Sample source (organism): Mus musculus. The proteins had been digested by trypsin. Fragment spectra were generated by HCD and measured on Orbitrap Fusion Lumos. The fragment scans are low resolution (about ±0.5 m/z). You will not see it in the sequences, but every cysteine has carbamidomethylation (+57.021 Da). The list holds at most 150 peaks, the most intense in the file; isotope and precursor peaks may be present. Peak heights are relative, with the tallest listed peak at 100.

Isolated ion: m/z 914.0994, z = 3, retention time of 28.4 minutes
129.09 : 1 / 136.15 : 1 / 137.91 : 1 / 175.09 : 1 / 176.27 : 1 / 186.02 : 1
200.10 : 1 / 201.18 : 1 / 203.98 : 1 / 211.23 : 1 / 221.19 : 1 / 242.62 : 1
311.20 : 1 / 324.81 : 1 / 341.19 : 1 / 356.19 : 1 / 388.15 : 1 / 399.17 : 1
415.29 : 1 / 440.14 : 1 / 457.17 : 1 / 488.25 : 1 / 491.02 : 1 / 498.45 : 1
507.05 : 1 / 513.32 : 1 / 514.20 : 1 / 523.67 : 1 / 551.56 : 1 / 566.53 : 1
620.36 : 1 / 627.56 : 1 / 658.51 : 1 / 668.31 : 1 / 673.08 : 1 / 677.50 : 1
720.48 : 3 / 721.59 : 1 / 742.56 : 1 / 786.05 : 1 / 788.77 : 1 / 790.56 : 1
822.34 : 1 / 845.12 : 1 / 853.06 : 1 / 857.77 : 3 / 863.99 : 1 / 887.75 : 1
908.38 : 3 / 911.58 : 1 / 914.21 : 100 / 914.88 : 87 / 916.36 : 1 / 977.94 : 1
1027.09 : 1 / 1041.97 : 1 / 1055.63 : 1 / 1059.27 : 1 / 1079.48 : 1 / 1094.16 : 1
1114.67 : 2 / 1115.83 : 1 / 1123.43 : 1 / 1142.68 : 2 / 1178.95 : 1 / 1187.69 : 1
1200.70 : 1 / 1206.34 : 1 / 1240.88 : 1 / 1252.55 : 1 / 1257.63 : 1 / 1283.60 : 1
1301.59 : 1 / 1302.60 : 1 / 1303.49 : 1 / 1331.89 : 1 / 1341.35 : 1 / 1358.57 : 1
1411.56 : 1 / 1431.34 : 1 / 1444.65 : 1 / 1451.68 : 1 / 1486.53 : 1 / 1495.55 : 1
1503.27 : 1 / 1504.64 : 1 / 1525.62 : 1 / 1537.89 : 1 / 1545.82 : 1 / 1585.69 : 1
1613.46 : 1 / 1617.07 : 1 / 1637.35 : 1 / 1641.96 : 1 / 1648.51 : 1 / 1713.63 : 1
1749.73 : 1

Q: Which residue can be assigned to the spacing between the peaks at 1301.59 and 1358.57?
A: For a gap of 56.98, the match is glycine (G), with residue mass 57.02.

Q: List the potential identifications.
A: ARLGDASDTEAVDGERGTAANPEPANR
Certainty: 99%

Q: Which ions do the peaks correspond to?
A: y14++ (720.48), p-H2O+++ (908.38), b23++ (1142.68), y22++ (1114.67), b16++ (822.34), b13 (1301.59), b5 (513.32), y19++ (977.94), y4 (457.17), y12++ (627.56), b3 (341.19), b13 iso1 (1302.60), b2-NH3 (211.23), y1 (175.09), y24++ (1200.70), y4-NH3 (440.14), b5 iso1 (514.20), b14 (1358.57), y7++ (399.17), a2 (200.10)

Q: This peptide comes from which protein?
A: Centrosomal protein of 170 kDa protein B (Cep170b, Q80U49), residues 1116 to 1142.

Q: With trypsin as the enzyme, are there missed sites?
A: Missed cleavages: 2; C-terminal to R2 and R16.

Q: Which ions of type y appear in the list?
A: y1, y4, y7, y12, y14, y19, y22 and y24.